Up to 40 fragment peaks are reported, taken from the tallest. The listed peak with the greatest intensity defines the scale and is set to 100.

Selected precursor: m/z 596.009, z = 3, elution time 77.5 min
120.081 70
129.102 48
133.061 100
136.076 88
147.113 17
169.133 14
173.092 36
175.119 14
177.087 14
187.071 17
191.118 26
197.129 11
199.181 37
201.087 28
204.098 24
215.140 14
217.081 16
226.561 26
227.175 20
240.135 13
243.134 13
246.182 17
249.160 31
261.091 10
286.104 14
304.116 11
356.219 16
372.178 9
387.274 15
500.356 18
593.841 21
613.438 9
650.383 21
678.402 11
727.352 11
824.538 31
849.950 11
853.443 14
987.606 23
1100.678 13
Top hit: AELDEKIYPNLILVR
ID confidence: 0.99
Modified residues: none | Bonds covered: 8 of 14 | Source protein: PLP-dependent enzyme, histidinol-phosphate/aromatic aminotransferase or cobyric acid decarboxylase (Ferpe_1706, H9UE20) | Taxon: Fervidobacterium pennivorans | Order taken from the database: A1-E2, L3-K6, P9-N10, L13-V14
Assigned peaks: immonium Y = 136.076 | a2 = 173.092 | y7 = 824.538 | b2 = 201.087 | y8 = 987.606 | y4 = 500.356 | y3 = 387.274 | y1 = 175.119 | y9 = 1100.678 | y5 = 613.438

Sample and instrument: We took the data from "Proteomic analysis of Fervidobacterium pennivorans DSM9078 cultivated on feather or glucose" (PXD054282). Derived from Fervidobacterium pennivorans DSM 9078. The proteins were cleaved with trypsin. The measurements were made on Orbitrap Exploris 480.